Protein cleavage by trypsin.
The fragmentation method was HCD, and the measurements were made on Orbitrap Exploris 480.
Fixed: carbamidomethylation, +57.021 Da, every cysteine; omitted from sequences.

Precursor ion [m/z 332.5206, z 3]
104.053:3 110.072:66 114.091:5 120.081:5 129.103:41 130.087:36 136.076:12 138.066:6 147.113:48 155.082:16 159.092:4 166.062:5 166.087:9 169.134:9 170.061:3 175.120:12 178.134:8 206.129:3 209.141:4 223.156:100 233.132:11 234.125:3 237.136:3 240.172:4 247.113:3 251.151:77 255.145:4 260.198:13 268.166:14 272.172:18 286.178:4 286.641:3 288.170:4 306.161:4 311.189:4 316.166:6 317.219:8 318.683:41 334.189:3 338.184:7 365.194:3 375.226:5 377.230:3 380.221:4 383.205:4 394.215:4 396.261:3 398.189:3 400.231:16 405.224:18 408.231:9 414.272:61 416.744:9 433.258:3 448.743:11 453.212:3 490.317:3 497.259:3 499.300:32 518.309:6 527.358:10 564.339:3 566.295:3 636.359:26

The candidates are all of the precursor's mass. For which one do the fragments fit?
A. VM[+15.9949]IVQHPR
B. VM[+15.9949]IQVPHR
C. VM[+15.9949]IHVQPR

Answer: C

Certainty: near certain
Matched peaks: 175.120 -> y1, 272.172 -> y2, 400.231 -> y3, 499.300 -> y4, 636.359 -> y5, 318.683 -> y5^2, 375.226 -> y6^2, 448.743 -> y7^2, 247.113 -> b2, 497.259 -> b4, 255.145 -> y2-NH3, 383.205 -> y3-NH3, 416.744 -> y7-CH4SO^2, 433.258 -> b4-CH4SO, 311.189 -> precursor-CH4SO^3, 365.194 -> internal-HVQ, 398.189 -> internal-M[+15.9949]IH, 104.053 -> imm M, 110.072 -> imm H